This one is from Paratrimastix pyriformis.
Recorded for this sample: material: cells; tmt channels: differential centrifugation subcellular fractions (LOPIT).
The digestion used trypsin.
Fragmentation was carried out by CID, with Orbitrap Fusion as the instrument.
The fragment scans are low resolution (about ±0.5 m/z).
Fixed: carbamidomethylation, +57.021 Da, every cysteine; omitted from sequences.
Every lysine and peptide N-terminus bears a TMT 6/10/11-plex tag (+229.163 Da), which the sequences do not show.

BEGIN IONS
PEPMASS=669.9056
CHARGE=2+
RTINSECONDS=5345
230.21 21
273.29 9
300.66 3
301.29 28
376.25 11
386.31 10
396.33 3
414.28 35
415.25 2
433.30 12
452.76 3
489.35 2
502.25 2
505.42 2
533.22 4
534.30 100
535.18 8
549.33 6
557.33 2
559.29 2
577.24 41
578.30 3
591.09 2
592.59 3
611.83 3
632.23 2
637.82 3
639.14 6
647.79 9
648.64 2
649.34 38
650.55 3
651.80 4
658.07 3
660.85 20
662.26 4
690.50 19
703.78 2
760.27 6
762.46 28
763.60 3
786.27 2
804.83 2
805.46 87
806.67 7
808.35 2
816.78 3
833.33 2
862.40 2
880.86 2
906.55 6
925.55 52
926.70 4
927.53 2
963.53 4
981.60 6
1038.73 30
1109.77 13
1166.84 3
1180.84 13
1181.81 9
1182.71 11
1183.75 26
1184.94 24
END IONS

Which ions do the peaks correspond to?
376.25 y1 | 433.30 y2 | 534.30 y3 | 649.34 y4 | 762.46 y5 | 925.55 y6 | 1038.73 y7 | 301.29 b1 | 414.28 b2 | 577.24 b3 | 690.50 b4 | 805.46 b5 | 906.55 b6 | 963.53 b7 | 396.33 b2-H2O | 559.29 b3-H2O | 273.29 a1 | 386.31 a2 | 549.33 a3 | 660.85 precursor-H2O++ | 535.18 y3 M+1 | 578.30 b3 M+1 | 763.60 y5 M+1 | 926.70 y6 M+1

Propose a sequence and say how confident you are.
AIYIDTGK 99%

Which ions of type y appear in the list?
y1, y2, y3, y4, y5, y6 and y7.

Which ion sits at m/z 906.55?
The peak at m/z 906.55 belongs to b6, i.e. the first 6 residues (AIYIDT), charge 1+.

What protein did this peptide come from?
Tryptophanase (PAPYR_1484, A0ABQ8UYJ3), residues 425 to 432.

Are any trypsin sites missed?
No.